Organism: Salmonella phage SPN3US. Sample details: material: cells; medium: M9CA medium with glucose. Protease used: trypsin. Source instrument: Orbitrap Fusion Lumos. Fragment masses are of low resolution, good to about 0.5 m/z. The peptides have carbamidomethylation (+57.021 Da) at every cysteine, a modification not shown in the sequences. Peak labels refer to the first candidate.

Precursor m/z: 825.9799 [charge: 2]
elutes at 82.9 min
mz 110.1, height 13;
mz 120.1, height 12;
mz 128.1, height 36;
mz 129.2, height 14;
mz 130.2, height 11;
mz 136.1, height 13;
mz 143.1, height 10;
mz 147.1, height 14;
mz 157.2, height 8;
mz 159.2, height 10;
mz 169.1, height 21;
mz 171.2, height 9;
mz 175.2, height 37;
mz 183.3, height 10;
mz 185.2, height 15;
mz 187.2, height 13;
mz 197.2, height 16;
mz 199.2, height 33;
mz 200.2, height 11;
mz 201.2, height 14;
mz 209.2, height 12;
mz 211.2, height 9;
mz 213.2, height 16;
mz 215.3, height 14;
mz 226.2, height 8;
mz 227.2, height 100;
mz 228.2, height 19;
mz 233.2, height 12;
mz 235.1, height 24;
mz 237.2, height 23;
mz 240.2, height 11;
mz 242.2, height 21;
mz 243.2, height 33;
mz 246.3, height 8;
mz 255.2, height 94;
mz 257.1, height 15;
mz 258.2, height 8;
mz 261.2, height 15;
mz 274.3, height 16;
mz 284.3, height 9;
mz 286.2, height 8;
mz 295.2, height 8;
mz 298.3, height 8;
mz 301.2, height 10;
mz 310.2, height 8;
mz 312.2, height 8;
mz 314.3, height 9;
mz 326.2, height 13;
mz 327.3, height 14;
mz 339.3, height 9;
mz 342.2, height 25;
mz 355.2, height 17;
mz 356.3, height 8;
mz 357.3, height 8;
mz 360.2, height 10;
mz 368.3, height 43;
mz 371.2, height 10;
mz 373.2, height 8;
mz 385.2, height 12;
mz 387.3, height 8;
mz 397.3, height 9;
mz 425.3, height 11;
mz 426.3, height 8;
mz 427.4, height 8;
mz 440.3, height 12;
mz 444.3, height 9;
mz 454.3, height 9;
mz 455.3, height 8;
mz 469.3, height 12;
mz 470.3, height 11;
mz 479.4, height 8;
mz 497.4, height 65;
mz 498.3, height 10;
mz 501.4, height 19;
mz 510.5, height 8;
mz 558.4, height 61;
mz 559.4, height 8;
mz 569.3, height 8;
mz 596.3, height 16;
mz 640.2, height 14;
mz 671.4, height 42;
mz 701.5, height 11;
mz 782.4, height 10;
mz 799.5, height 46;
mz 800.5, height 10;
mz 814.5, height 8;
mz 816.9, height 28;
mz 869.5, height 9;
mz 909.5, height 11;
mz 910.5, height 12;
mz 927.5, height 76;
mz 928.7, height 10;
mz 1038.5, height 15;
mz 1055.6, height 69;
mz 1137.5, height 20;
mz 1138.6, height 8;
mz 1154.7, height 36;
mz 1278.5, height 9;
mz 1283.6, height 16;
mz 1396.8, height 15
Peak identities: a2 (227.2) | b2 (255.2) | y9 (927.5) | y10 (1055.6) | b4 (497.4) | y6 (558.4) | y8 (799.5) | b3 (368.3) | y7 (671.4) | y1 (175.2) | y11 (1154.7) | a1 (128.1) | p-H2O^2 (816.9) | b2-H2O (237.2) | y5 (501.4) | y12 (1283.6) | y2 (274.3) | b5 (596.3) | y13 (1396.8) | a4 (469.3) | y9-NH3 (910.5) | y8 M+1 (800.5) | y9 M+1 (928.7) | b4 M+1 (498.3) | y4 (444.3) | y6 M+1 (559.4) | y1-H2O (157.2) | y3 (387.3) | b4-H2O (479.4)
Sequence: [Acetyl]-LVLEVQQQLGGGIVR (85%); alternatively something unlisted (15%)
Mods: acetylation on the N-terminus
Molecular formula: C73H127N21O22
Error: -0.7 ppm
Intensity explained: 52%
Bonds covered: 13 of 14
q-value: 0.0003
Order not shown by the fragments: L1-V2